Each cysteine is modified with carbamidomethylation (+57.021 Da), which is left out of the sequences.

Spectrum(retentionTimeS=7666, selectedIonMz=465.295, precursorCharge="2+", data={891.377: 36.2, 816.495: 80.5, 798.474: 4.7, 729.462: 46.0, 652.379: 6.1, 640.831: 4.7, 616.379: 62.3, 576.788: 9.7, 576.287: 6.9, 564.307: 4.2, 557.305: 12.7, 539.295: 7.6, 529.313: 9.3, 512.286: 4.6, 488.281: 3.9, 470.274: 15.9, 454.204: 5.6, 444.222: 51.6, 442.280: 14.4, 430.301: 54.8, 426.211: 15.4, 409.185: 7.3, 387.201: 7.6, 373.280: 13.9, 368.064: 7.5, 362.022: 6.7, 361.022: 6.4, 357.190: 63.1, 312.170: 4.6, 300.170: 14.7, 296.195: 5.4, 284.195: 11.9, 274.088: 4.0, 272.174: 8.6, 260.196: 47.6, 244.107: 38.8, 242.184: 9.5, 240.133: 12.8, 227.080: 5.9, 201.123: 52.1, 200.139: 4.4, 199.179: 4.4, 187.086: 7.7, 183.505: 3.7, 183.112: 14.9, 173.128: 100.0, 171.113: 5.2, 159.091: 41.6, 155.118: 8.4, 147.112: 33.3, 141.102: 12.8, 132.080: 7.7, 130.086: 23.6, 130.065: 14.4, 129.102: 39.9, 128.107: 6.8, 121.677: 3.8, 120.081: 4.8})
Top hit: ISLWGILK
Conf.: 99%
Modified residues: none; Formula: C46H76N10O10; Matched intensity: 78%; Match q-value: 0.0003
Fragment ions: y1 +K 147.112; y2 +L 260.196; y3 +I 373.280; y4 +G 430.301; y5 +W 616.379; y6 +L 729.462; y7 +S 816.495; b2 +IS 201.123; b5 +LWG 557.305; y1-H2O 129.102; y1-NH3 130.086; y2-H2O 242.184; b2-H2O 183.112; b3-H2O 296.195; b5-H2O 539.295; b6-H2O 652.379; a2 173.128; a5 529.313; internal GI 171.113; internal WG 244.107; internal LW-CO 272.174; internal GIL 284.195; internal LW 300.170; internal LWG 357.190; internal SLW 387.201; internal SLWG 444.222; internal LWGI 470.274; Imm-W 159.091

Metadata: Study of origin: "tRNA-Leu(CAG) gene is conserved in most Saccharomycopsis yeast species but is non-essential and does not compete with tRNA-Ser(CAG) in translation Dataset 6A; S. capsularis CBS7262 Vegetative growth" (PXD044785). Organism: Saccharomycopsis capsularis. Experimental condition: strain: CBS7262; material: cells; time: vegetative growth, 3 days; medium: YPD agar. The peptides come from proteins digested with trypsin. Instrument: Q Exactive (fragmentation by HCD).